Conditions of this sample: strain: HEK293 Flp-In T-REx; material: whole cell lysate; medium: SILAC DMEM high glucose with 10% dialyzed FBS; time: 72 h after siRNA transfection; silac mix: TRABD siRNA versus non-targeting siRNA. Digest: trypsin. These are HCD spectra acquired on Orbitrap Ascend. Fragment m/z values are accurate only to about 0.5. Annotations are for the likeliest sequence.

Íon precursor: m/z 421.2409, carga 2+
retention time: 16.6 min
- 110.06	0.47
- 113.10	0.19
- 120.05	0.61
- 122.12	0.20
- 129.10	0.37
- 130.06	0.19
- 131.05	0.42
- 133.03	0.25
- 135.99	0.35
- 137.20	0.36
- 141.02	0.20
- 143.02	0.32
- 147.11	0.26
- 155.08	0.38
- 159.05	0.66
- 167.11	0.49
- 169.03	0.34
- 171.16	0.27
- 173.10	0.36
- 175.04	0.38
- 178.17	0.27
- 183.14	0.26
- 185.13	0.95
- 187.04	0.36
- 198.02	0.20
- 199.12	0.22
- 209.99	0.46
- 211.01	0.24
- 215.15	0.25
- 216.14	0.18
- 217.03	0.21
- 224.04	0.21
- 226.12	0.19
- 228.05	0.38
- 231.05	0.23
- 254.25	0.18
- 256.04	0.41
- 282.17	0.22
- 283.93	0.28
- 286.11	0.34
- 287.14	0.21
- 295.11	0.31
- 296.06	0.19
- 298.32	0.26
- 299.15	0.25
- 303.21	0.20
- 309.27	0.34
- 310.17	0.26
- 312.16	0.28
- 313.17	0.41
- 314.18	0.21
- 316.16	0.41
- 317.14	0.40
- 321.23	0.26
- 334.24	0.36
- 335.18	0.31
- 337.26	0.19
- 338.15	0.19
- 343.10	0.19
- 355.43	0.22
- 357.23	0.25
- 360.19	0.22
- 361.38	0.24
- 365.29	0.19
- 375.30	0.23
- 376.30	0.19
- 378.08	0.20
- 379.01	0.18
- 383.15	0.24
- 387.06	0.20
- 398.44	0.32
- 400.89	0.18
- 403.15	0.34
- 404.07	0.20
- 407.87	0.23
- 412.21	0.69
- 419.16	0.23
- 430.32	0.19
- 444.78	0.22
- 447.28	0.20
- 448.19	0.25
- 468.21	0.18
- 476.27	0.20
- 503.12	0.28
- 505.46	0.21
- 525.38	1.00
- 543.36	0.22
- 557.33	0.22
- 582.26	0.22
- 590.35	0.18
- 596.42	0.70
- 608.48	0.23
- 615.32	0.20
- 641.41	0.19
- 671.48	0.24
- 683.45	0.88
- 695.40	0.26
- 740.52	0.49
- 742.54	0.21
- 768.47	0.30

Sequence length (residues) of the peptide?
The peptide has 8 residues.

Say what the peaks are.
a2 = 131.05, b2-H2O = 141.02, b2 = 159.05, y1-H2O = 167.11, y1 = 185.13, y2 = 313.17, b5 = 430.32, y4 = 525.38, y5 = 596.42, y6 = 683.45, y7 = 740.52

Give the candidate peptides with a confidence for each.
TGSALVQR[Label:13C(6)15N(4)], 0.99

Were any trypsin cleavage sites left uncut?
Zero missed sites.

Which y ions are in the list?
y1, y2, y4, y5, y6 and y7.

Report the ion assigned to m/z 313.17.
m/z 313.17 is labelled y2, which refers to the last 2 residues (QR), charge 1+.

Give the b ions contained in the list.
b2 and b5.